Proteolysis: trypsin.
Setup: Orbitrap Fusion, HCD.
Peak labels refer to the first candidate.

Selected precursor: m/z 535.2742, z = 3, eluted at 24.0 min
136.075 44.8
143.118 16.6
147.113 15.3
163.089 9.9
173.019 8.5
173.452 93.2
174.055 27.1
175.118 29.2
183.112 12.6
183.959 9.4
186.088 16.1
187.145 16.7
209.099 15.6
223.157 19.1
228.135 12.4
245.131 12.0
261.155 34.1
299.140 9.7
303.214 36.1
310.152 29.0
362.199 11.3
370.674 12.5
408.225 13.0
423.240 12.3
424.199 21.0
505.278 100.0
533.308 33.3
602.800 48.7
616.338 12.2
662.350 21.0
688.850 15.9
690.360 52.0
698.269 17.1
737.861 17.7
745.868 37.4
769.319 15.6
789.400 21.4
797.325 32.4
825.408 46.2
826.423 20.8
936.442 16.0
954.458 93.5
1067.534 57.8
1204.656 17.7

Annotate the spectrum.
m/z 175.118: y1 +R
m/z 303.214: y2 +K
m/z 533.308: y4 +TE
m/z 662.350: y5 +E
m/z 825.408: y6 +Y
m/z 954.458: y7 +E
m/z 1067.534: y8 +I
m/z 602.800: y9^2+ +H
m/z 688.850: y11^2+ +TA
m/z 745.868: y12^2+ +N
m/z 228.135: b2 +IN
m/z 936.442: y7-H2O
m/z 310.152: int. TAH
m/z 424.199: int. NTAH
m/z 136.075: Y immonium

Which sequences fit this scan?
#1 INTAHIEYETEKR [very high]

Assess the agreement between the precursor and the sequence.
That is an error of +0.4 ppm, since the calculated m/z is 535.2740.